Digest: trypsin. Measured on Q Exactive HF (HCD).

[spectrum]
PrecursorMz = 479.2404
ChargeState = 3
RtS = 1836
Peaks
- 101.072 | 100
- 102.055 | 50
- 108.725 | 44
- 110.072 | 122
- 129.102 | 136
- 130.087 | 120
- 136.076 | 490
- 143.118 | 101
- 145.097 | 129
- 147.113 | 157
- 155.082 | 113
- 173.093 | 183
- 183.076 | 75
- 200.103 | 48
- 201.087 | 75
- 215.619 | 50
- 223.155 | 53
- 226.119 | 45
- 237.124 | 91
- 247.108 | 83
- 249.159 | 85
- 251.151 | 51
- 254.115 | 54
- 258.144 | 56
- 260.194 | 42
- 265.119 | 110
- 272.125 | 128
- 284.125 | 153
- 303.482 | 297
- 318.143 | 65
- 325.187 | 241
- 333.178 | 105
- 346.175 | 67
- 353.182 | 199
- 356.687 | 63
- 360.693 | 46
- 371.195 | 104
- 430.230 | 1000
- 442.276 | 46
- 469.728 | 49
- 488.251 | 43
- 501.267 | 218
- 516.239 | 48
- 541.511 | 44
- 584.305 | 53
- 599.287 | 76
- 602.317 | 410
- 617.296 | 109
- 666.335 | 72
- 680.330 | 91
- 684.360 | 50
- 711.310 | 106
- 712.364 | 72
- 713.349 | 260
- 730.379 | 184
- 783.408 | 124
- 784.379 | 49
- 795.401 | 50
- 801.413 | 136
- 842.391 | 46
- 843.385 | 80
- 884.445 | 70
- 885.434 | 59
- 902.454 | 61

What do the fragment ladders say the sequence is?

Charge 3+ and m/z 479.2404 put the neutral mass of the precursor at 1434.699 Da.

y ions: C-terminus first, starting mass water plus a proton (19.018):
y1 147.113: +128.095 = K
y? 333.178: +186.065 = tentatively W, or A + D, or E + G, order unknown
y? 430.230: +97.052 = P
y? 501.267: +71.037 = A
y? 602.317: +101.050 = T
y? 730.379: +128.062 = Q
y? 801.413: +71.034 = A
y? 902.454: +101.041 = T
The gap from the last y ion to the whole peptide (MH+) is 533.25, which corresponds to an open gap

The b series goes from the N-terminus, and its starting value is a proton (1.007):
b2 201.087: +200.080 = tentatively A + E, or C + P, order unknown
b3 272.125: +71.038 = A
b4 371.195: +99.070 = V

Joining the ladders at b 371.195 and y 902.454: 163.06 = Y

Sequence with mass gaps: [200.080 Da]AVYTAQTAP[186.065 Da]K.

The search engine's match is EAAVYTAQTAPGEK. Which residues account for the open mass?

Gap 200.080 -> EA (200.080)
Gap 186.065 -> GE (186.064)
The whole peptide comes to 1434.699 Da, against 1434.699 measured.

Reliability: 99%
Annotated peaks: 430.230 [y4] | 136.076 [imm(Y)] | 602.317 [y6] | 713.349 [y7-NH3] | 501.267 [y5] | 353.182 [b4-H2O] | 730.379 [y7] | 173.093 [a2] | 147.113 [y1] | 284.125 [int. PGE] | 801.413 [y8] | 129.102 [y1-H2O] | 272.125 [b3] | 783.408 [y8-H2O] | 130.087 [y1-NH3] | 155.082 [int. PG] | 265.119 [int. YT] | 617.296 [b6-H2O] | 333.178 [y3] | 371.195 [b4] | 101.072 [imm(Q)] | 237.124 [int. YT-CO] | 247.108 [int. YT-H2O] | 201.087 [b2] | 183.076 [b2-H2O] | 712.364 [y7-H2O] | 884.445 [y9-H2O] | 356.687 [y7-H2O^2] | 902.454 [y9] | 885.434 [y9-NH3] | 258.144 [y2-H2O] | 254.115 [b3-H2O] | 584.305 [y6-H2O] | 102.055 [a1] | 215.619 [y4^2] | 784.379 [y8-NH3] | 200.103 [int. AQ] | 516.239 [b5-H2O] | 226.119 [int. APG]